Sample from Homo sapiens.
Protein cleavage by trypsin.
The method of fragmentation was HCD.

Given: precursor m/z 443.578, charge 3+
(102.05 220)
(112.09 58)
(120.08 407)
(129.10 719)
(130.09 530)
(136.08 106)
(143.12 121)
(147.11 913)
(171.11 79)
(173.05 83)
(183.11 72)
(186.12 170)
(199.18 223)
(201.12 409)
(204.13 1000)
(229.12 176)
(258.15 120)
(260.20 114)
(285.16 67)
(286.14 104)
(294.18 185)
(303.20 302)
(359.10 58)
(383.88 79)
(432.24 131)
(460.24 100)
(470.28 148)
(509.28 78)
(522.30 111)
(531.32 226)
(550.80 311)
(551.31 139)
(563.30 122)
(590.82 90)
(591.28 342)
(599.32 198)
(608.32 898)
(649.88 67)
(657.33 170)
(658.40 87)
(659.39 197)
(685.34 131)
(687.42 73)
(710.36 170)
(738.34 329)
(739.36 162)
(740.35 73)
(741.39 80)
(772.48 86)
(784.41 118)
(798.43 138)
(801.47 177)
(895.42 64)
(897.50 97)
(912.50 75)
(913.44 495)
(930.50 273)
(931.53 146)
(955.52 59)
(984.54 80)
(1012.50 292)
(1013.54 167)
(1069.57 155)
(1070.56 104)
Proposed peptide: LN[Deamidated]GLENRVEVGK
Posterior probability: 99%
Protein: Filamin-B (FLNB, O75369); Observed mass: 1327.712 Da
Explained peaks:
(102.05 220) [E immonium]
(112.09 58) [R-NH3 immonium]
(120.08 407) [unassigned]
(129.10 719) [y1-H2O]
(130.09 530) [y1-NH3]
(136.08 106) [unassigned]
(143.12 121) [int. GL-CO]
(147.11 913) [y1]
(171.11 79) [int. GL]
(173.05 83) [int. N[Deamidated]G]
(183.11 72) [unassigned]
(186.12 170) [y2-H2O]
(199.18 223) [unassigned]
(201.12 409) [a2]
(204.13 1000) [y2]
(229.12 176) [b2]
(258.15 120) [a3]
(260.20 114) [unassigned]
(285.16 67) [unassigned]
(286.14 104) [b3]
(294.18 185) [unassigned]
(303.20 302) [y3]
(359.10 58) [unassigned]
(383.88 79) [unassigned]
(432.24 131) [y4]
(460.24 100) [unassigned]
(470.28 148) [unassigned]
(509.28 78) [unassigned]
(522.30 111) [y9 2+]
(531.32 226) [unassigned]
(550.80 311) [y10 2+]
(551.31 139) [unassigned]
(563.30 122) [b10 2+]
(590.82 90) [unassigned]
(591.28 342) [unassigned]
(599.32 198) [y11-H2O 2+]
(608.32 898) [y11 2+]
(649.88 67) [unassigned]
(657.33 170) [unassigned]
(658.40 87) [unassigned]
(659.39 197) [unassigned]
(685.34 131) [unassigned]
(687.42 73) [y6]
(710.36 170) [unassigned]
(738.34 329) [unassigned]
(739.36 162) [unassigned]
(740.35 73) [unassigned]
(741.39 80) [unassigned]
(772.48 86) [unassigned]
(784.41 118) [unassigned]
(798.43 138) [unassigned]
(801.47 177) [unassigned]
(895.42 64) [unassigned]
(897.50 97) [unassigned]
(912.50 75) [y8-H2O]
(913.44 495) [unassigned]
(930.50 273) [y8]
(931.53 146) [unassigned]
(955.52 59) [unassigned]
(984.54 80) [unassigned]
(1012.50 292) [unassigned]
(1013.54 167) [unassigned]
(1069.57 155) [unassigned]
(1070.56 104) [unassigned]